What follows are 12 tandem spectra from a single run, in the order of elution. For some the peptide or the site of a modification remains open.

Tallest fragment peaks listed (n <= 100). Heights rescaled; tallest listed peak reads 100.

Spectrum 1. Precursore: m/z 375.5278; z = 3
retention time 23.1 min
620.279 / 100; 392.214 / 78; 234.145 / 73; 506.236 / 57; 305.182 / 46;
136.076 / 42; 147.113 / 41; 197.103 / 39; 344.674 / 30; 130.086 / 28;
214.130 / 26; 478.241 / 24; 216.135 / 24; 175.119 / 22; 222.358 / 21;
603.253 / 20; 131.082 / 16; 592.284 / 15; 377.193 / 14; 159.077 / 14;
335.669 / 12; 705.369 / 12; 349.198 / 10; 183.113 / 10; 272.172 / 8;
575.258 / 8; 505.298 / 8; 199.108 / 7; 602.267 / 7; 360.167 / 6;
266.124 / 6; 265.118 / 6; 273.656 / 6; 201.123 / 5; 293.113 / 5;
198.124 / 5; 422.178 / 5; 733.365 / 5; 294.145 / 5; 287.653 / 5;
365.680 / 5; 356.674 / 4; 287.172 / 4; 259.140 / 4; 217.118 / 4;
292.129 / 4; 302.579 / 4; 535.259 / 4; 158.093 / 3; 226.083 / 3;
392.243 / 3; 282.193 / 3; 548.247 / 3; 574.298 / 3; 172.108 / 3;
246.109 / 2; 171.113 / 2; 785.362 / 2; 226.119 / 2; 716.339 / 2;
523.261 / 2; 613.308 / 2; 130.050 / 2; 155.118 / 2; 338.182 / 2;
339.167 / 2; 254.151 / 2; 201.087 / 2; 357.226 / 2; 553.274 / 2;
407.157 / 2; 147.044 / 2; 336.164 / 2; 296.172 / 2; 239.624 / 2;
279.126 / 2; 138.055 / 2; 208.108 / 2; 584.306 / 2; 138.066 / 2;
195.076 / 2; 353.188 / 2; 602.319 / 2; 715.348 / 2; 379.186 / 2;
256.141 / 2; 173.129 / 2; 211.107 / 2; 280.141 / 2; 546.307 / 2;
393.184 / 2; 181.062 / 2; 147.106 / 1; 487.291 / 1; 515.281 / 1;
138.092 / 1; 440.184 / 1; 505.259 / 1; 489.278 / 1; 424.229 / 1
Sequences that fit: not identified

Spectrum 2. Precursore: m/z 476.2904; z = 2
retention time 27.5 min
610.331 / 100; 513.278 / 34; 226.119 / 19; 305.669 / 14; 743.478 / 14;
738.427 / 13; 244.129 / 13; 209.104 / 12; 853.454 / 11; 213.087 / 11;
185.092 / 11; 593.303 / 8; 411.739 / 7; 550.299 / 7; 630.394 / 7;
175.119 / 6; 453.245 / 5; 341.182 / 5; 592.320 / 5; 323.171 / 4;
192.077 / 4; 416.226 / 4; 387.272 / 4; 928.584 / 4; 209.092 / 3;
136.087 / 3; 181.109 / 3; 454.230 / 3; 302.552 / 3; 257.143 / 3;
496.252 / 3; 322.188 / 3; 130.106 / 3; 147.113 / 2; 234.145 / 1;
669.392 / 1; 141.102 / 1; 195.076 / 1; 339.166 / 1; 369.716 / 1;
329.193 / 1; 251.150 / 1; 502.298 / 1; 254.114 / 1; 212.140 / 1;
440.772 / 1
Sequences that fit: {"AHLKDVIR": "very likely"}
Peak identities:
175.12 → y1
387.27 → y3
502.30 → y4
630.39 → y5
743.48 → y6
440.77 → y7(2+)
209.10 → b2
322.19 → b3
181.11 → a2

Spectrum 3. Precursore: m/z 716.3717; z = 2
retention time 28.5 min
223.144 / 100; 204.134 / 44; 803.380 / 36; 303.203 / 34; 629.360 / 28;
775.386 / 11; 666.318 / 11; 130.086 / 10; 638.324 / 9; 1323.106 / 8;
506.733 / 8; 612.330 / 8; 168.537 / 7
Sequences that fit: {"MVGKDSANRTPAGK": "long shot"}
Peak identities:
204.13 → y2
803.38 → b8
130.09 → y1-NH3

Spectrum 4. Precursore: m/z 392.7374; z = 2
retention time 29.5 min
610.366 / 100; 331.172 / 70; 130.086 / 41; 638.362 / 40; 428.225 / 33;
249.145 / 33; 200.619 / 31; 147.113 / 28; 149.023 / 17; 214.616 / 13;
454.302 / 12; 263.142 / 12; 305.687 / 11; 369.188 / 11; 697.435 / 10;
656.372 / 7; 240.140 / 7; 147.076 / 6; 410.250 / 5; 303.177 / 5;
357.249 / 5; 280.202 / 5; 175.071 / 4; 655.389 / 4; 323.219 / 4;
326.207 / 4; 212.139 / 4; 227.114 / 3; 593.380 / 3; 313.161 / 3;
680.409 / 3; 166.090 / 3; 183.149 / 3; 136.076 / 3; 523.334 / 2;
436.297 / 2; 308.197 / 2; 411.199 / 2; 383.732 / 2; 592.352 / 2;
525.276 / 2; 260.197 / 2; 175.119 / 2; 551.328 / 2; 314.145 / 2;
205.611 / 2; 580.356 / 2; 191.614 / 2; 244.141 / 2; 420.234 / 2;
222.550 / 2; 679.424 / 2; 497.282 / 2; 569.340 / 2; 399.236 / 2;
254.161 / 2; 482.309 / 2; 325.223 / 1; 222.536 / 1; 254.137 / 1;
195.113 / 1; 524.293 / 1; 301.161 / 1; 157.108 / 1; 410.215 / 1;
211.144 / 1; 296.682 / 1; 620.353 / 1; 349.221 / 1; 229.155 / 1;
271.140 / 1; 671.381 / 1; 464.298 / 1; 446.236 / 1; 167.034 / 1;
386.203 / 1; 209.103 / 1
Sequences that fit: none found

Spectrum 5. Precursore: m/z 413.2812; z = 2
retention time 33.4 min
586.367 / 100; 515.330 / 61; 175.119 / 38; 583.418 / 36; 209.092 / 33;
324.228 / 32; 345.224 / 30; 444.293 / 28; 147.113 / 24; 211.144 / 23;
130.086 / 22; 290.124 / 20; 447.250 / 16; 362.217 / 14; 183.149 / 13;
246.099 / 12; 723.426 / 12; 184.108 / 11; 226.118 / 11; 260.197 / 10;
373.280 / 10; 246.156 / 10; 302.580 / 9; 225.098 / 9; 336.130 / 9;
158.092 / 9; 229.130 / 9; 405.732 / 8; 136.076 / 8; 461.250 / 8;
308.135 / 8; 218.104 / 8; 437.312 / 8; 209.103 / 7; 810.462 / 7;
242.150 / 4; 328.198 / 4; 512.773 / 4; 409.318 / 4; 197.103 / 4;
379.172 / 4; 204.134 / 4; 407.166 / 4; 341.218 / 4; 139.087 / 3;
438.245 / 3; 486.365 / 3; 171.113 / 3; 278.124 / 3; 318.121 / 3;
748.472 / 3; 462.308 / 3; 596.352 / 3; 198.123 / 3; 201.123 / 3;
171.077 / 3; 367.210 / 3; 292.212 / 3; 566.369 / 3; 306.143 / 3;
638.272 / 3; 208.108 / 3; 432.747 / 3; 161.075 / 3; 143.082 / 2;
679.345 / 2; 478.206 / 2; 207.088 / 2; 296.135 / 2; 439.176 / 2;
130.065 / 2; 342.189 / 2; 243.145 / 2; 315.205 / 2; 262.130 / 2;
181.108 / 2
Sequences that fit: {"NKPILLK": "likely"}
Peak identities:
147.11 → y1
260.20 → y2
373.28 → y3
486.37 → y4
583.42 → y5
292.21 → y5(2+)
243.15 → b2
566.37 → b5
130.09 → y1-NH3
226.12 → b2-NH3

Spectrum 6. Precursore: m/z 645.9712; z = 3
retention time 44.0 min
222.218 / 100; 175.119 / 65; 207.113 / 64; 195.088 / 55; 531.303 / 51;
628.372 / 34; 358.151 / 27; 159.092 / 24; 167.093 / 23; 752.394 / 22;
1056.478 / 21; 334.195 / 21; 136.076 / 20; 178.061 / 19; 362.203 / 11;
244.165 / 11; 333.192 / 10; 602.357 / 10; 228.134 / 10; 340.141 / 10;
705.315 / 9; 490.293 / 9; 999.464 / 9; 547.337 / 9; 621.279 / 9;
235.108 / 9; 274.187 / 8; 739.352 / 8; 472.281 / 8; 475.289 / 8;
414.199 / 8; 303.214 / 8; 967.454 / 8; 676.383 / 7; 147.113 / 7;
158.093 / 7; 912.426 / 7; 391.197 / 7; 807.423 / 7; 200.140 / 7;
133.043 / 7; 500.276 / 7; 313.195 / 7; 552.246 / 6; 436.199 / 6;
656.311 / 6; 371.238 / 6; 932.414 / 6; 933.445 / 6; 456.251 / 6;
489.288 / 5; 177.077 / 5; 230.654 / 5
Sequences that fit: not identified

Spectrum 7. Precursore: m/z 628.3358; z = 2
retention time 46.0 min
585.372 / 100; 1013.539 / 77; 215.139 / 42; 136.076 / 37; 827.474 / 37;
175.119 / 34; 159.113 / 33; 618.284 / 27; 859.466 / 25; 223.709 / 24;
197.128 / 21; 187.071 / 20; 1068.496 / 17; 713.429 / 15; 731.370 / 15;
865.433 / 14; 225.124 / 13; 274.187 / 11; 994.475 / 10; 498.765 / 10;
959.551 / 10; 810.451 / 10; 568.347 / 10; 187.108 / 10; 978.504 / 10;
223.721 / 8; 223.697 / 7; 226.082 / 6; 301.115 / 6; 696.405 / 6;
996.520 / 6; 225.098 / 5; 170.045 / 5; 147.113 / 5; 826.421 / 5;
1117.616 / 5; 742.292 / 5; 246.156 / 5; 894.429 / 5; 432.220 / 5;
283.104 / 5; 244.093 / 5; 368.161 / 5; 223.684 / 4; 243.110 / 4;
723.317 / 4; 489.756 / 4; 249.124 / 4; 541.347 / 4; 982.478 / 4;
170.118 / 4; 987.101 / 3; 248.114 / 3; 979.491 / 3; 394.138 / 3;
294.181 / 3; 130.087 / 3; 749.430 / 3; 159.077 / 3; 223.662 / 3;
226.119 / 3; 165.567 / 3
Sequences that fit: {"EIGENQPTLVR": "near certain"}
Peak identities:
175.12 → y1
274.19 → y2
585.37 → y5
713.43 → y6
827.47 → y7
1013.54 → y9
982.48 → b9
568.35 → y5-NH3
696.41 → y6-NH3
810.45 → y7-NH3
996.52 → y9-NH3
225.12 → b2-H2O
215.14 → a2
159.08 → internal GE-CO
187.07 → internal GE
226.08 → internal EN-H2O
226.12 → internal QP
243.11 → internal NQ
244.09 → internal EN
283.10 → internal GEN-H2O
301.12 → internal GEN

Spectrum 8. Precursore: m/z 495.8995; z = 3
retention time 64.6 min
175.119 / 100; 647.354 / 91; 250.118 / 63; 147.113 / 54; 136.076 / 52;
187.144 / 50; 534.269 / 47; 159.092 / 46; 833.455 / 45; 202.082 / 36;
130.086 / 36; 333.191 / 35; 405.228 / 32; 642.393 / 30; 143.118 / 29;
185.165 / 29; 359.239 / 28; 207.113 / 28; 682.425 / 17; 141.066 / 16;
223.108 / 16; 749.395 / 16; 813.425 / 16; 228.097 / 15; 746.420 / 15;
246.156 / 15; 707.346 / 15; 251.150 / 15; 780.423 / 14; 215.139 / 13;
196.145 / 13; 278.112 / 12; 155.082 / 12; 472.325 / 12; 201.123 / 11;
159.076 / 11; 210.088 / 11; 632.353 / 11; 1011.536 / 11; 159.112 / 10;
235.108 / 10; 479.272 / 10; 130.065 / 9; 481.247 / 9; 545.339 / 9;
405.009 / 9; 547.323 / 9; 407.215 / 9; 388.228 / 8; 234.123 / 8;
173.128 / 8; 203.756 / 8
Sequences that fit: unassigned

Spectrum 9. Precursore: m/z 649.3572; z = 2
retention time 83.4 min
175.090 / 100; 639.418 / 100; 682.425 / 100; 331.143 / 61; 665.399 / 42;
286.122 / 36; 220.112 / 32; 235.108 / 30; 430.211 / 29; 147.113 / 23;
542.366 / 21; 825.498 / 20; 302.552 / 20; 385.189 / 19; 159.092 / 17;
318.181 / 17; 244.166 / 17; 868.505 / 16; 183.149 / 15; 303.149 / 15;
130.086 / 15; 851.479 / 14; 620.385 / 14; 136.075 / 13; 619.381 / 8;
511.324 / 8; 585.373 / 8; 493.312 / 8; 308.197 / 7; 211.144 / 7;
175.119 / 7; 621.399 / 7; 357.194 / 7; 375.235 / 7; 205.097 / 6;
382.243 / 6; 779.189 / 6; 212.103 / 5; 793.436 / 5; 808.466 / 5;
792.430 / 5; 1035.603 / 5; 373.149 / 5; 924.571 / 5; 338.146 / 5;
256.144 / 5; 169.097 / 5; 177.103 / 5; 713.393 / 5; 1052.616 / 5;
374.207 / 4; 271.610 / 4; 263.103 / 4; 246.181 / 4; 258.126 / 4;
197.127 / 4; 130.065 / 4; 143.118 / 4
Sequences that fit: no confident match

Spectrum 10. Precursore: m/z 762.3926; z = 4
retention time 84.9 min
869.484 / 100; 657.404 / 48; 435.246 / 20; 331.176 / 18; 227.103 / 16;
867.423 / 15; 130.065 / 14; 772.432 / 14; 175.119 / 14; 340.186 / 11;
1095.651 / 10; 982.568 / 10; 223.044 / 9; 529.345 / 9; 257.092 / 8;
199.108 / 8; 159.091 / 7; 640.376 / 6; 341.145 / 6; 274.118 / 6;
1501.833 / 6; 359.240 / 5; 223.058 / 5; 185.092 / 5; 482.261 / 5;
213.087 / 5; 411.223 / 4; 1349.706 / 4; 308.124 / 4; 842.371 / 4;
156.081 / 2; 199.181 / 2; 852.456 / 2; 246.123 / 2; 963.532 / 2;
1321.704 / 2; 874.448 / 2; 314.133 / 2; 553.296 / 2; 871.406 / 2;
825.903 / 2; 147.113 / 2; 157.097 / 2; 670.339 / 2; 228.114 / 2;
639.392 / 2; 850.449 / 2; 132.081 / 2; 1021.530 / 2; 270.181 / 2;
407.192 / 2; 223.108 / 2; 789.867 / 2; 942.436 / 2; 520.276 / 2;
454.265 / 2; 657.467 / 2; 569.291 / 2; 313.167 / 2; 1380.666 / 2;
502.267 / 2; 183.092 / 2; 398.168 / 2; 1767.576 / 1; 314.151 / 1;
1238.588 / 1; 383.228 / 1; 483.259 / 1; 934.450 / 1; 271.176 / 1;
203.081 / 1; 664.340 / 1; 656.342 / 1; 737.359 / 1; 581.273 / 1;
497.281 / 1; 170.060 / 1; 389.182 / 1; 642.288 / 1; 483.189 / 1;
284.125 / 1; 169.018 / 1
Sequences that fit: none found

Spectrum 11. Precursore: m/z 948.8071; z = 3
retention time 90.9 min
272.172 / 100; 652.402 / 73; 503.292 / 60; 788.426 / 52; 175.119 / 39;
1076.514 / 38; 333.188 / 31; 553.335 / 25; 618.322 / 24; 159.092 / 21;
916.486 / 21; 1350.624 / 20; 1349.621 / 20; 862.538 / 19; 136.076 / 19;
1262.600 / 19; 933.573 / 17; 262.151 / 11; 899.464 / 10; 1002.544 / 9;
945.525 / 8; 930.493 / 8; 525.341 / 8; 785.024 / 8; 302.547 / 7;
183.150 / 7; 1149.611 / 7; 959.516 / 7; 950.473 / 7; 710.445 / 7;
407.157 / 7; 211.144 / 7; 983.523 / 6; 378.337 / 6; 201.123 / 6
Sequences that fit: no confident match

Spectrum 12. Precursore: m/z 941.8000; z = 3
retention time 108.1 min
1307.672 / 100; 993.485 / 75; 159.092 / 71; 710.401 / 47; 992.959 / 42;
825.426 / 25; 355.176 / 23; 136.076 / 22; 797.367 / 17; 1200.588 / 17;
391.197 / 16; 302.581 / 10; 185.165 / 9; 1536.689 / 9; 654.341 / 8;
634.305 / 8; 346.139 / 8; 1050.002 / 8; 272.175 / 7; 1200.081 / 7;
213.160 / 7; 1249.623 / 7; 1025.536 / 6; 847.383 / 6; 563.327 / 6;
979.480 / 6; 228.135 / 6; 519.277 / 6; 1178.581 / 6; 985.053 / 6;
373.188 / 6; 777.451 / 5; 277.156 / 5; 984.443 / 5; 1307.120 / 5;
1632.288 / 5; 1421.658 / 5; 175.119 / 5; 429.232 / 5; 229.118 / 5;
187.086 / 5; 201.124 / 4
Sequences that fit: {"VSWINLYLNALDENGQPVYDDEKK": "very likely"}
Peak identities:
519.28 → y4
634.31 → y5
797.37 → y6
993.49 → y8
1178.58 → y10
1421.66 → y12
1536.69 → y13
373.19 → b3
355.18 → b3-H2O
391.20 → internal NLY
136.08 → Y immonium
159.09 → W immonium

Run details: The sample material stems from Cajanus cajan. Sample conditions: material: leaf. enzyme=trypsin. Acquired on Q Exactive HF.